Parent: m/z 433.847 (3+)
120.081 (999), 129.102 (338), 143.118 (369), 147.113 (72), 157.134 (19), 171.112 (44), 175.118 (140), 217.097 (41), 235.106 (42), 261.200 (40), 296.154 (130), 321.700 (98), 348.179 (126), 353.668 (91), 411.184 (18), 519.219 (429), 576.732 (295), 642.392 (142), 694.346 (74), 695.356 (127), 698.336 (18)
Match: FDSEDDMERR - 99%
Chemical formula: C51H78N16O22S
Theoretical neutral mass: 1298.5197 Da
Intensity explained: 59%
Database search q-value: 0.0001
Protein's organism: Pseudomonas putida
Residues whose order the peaks leave open: S3-E4, M7-R9
Peaks accounted for: 175.118 y1 | 296.154 y4^2+ | 353.668 y5^2+ | 411.184 y6^2+ | 519.219 y8^2+ | 576.732 y9^2+ | 235.106 a2 | 120.081 Imm-F

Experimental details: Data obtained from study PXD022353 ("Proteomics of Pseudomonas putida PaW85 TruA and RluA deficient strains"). The sample was prepared from Pseudomonas putida KT2440. Recorded for this sample: strain: PaW85 (KT2440 isogenic); material: whole cells; genotype: rluA deletion; medium: M9 glucose + casamino acids; time: mid-log phase. Proteolysis: trypsin. Measurements were performed with LTQ Orbitrap XL as the instrument.